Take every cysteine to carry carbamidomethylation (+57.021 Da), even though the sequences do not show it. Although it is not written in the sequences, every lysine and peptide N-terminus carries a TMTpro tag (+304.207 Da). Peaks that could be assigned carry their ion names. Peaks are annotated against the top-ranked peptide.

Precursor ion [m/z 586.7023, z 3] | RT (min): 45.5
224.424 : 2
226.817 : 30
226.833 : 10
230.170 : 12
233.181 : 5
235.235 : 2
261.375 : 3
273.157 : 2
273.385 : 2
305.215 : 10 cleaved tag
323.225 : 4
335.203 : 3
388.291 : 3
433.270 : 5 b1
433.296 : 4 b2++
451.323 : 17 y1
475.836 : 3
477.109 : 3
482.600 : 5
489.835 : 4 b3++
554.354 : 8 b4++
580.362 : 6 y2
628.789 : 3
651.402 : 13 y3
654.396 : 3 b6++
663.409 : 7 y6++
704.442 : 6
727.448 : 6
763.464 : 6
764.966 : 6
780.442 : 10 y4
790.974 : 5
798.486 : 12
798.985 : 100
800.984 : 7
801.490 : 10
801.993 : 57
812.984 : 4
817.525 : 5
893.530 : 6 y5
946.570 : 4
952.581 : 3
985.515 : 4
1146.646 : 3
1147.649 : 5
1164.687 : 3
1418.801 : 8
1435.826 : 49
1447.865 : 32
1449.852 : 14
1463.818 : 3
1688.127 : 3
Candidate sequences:
* QKLEAEK [0.95]
Molecular formula: C60[13C]21H139N13[15N]6O22
Explained intensity: 17%
Cleavages seen: 6 of 6
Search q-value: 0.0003
Protein: Uncharacterized protein (Bd0956, Q6MPA3)
Species: Bdellovibrio bacteriovorus

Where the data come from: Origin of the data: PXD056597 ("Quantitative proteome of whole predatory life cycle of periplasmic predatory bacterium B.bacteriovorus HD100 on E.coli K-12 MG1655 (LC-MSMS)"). The analysed material came from Bdellovibrio bacteriovorus HD100. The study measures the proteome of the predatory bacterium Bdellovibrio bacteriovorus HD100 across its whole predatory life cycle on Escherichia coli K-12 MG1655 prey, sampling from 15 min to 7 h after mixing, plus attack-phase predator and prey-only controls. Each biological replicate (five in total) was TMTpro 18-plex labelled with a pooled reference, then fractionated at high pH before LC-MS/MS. enzyme=trypsin. MS instrument: Orbitrap Fusion Lumos.